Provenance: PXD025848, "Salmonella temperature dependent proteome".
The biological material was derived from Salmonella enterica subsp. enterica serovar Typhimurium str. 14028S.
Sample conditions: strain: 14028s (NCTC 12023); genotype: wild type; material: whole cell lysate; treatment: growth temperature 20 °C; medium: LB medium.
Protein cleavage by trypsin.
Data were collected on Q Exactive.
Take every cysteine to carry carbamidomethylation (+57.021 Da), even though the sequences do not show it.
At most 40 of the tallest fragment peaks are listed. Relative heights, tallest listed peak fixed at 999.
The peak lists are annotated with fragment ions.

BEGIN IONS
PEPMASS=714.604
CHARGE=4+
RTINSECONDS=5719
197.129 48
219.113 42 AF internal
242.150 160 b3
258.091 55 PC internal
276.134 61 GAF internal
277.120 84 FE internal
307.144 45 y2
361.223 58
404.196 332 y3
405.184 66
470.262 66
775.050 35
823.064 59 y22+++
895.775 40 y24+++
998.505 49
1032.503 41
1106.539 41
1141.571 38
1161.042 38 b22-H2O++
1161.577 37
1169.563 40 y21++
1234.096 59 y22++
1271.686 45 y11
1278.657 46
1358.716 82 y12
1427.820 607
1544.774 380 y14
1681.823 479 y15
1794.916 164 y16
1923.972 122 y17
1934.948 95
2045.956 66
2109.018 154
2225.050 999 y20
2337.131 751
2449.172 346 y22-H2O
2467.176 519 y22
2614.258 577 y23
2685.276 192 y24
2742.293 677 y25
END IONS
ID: IGAFEIDDAELHGESPGERTLTIPCK - 99%
Mods: only the fixed ones | Molecular formula: C123H195N33O43S | Calculated monoisotopic mass: 2854.3807 Da | Cleavages seen: 14 of 25 | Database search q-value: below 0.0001 | Measured neutral mass: 2854.387 Da | Residues the ladder does not order: D7-A9, G13-E14, P16-I23, C25-K26